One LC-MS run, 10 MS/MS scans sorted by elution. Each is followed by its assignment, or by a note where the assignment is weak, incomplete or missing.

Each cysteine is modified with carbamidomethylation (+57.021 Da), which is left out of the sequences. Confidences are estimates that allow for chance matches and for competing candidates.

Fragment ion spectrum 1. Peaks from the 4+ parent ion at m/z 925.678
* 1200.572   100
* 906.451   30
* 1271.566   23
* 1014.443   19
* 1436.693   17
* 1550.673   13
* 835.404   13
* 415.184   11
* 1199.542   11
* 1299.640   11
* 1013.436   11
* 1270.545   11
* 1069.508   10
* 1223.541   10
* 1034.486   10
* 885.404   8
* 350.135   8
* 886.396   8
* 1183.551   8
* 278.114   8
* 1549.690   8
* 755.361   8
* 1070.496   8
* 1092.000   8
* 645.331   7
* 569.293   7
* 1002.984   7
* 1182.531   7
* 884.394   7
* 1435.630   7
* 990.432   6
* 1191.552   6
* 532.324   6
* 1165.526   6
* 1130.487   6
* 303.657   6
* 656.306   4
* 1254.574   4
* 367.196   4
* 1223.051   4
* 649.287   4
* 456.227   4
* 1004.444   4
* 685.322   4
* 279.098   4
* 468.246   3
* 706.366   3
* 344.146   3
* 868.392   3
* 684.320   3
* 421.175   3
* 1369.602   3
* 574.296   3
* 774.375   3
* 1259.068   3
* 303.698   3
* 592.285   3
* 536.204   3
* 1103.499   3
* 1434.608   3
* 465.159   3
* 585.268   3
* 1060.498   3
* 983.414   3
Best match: not identified
Several fragments fit a peptide of similar m/z: ADIDYAWEEADTTYGK (2+), giving 367.20 -> y3, 415.18 -> b4, 468.25 -> y4, 569.29 -> y5, 649.29 -> b6, 684.32 -> y6, 755.36 -> y7, 884.39 -> y8, 1013.44 -> y9

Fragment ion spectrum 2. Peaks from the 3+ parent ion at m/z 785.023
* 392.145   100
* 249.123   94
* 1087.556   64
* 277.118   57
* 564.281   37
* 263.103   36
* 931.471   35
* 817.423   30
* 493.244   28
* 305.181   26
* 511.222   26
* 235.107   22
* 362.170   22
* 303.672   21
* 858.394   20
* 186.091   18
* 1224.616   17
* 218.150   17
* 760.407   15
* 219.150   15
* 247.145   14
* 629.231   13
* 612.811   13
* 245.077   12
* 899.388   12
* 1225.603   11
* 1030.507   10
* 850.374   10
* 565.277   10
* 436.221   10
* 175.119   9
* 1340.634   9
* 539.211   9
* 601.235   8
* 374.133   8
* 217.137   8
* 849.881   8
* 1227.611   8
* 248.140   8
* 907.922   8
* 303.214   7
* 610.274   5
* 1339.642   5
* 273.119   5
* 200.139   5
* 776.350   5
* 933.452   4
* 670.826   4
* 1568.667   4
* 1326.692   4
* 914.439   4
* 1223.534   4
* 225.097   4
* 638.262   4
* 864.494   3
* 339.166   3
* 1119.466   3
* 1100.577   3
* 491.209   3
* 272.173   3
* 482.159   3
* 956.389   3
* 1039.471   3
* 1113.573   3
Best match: not identified

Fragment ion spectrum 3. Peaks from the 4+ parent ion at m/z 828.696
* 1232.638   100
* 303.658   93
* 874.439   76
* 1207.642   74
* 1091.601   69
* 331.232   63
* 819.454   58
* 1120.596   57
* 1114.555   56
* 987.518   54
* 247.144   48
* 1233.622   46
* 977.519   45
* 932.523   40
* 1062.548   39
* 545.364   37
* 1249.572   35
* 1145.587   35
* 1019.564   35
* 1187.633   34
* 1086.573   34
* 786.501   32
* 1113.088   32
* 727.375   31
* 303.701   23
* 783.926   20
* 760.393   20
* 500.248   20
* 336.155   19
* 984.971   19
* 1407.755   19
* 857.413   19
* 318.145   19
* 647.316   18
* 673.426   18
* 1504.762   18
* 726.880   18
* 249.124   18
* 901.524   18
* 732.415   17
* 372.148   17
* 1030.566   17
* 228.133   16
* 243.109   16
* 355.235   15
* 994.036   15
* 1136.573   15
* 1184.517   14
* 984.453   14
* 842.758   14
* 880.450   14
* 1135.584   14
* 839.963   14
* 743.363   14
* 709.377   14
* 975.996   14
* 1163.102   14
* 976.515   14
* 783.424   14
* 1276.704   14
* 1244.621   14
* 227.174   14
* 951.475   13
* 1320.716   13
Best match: no peptide assigned

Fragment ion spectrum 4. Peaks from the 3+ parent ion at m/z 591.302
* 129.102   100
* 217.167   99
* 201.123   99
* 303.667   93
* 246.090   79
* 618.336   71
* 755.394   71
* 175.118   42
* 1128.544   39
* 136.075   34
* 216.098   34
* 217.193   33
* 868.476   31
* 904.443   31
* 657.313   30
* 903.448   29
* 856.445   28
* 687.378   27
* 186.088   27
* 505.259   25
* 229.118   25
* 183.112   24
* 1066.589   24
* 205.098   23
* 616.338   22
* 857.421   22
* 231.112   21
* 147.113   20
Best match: none found

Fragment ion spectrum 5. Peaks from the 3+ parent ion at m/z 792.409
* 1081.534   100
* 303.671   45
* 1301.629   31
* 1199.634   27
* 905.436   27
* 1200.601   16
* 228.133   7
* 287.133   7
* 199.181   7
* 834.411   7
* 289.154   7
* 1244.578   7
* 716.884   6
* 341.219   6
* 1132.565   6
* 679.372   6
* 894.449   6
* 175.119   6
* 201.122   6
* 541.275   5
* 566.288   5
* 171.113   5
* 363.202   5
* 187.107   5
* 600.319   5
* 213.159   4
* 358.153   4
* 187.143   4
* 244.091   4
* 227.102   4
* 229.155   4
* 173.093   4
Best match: TANVVMSVGFGLPAFAVDTHVSR, probability 0.40
Assignments: 173.09 -> b2, 175.12 -> y1, 287.13 -> b3, 600.32 -> y11^2, 1199.63 -> y11

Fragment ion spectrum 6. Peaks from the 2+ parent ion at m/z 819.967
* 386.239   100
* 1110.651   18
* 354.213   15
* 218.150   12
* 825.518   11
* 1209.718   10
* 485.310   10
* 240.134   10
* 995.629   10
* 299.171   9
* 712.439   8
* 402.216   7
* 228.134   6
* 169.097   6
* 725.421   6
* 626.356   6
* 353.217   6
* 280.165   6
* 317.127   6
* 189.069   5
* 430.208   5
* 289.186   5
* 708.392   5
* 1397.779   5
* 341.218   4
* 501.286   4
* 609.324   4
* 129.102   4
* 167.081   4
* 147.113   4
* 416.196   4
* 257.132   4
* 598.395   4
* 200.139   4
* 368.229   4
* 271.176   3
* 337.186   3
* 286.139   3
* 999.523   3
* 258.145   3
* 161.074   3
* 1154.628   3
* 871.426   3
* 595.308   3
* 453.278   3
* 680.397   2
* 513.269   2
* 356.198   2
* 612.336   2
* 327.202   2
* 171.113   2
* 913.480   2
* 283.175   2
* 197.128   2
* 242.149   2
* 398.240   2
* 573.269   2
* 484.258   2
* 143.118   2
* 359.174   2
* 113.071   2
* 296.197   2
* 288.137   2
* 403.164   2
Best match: none found

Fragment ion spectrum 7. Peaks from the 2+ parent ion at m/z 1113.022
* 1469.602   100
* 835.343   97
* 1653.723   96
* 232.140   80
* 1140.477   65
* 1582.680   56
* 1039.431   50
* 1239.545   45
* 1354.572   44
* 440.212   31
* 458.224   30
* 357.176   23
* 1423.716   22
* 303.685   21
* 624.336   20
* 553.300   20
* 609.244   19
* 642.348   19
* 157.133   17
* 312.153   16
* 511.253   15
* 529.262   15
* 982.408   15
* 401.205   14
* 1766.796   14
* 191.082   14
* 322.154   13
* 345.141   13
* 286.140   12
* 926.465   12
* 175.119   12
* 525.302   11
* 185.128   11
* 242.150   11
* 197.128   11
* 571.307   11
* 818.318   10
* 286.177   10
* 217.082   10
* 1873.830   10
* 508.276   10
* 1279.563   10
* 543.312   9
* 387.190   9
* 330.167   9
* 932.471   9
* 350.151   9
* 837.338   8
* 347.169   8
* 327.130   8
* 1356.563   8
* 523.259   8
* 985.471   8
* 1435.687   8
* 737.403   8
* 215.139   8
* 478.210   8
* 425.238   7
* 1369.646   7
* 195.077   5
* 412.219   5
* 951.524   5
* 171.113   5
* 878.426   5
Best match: no reliable match

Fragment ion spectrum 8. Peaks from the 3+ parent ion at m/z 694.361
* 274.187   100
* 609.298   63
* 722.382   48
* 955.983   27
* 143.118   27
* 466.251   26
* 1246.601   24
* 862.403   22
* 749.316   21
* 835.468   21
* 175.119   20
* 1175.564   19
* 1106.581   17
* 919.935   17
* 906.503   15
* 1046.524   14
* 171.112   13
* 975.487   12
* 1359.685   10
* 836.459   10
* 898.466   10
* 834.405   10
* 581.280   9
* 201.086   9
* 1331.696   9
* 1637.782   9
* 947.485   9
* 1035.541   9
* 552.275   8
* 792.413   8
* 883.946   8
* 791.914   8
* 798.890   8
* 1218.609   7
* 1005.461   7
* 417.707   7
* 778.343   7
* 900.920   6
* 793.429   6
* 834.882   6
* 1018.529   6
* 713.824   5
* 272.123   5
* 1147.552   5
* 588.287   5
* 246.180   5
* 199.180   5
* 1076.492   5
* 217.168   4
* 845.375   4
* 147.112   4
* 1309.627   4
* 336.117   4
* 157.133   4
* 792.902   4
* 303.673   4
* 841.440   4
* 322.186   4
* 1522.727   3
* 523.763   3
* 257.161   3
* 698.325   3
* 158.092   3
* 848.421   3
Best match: none found

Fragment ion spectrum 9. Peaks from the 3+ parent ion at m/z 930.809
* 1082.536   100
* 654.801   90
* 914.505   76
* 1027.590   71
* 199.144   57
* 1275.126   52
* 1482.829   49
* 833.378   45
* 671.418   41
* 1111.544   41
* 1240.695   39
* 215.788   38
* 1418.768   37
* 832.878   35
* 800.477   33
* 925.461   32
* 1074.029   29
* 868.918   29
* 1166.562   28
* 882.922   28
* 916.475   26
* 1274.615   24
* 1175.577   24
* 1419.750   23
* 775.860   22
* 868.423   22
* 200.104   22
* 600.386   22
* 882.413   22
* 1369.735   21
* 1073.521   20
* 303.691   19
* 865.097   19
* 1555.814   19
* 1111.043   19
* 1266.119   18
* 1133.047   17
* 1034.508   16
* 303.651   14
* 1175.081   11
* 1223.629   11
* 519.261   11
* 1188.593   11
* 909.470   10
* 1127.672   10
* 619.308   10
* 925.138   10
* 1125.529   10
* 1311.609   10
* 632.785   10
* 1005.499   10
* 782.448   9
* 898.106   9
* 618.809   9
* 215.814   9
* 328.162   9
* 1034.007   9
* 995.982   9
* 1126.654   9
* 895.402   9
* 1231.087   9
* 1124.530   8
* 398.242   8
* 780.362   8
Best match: no reliable match

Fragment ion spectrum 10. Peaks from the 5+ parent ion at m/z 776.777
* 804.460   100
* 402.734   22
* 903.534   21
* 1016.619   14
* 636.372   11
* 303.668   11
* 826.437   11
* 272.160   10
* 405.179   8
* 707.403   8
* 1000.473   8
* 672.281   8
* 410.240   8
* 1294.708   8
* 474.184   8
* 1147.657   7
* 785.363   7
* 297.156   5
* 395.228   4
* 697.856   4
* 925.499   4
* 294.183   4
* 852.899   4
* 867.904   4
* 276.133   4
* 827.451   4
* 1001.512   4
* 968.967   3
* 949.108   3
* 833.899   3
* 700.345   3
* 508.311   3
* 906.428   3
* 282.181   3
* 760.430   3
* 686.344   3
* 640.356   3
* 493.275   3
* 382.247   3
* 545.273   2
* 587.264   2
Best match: no peptide assigned

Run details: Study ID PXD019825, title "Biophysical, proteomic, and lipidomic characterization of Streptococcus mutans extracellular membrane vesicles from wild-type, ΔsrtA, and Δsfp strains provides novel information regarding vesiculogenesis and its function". Sample from Streptococcus mutans serotype C. Sample details: material: cytoplasmic membrane; medium: Terleckyj defined medium; genotype: wild type. The sample was digested using trypsin. Data were collected on Q Exactive HF.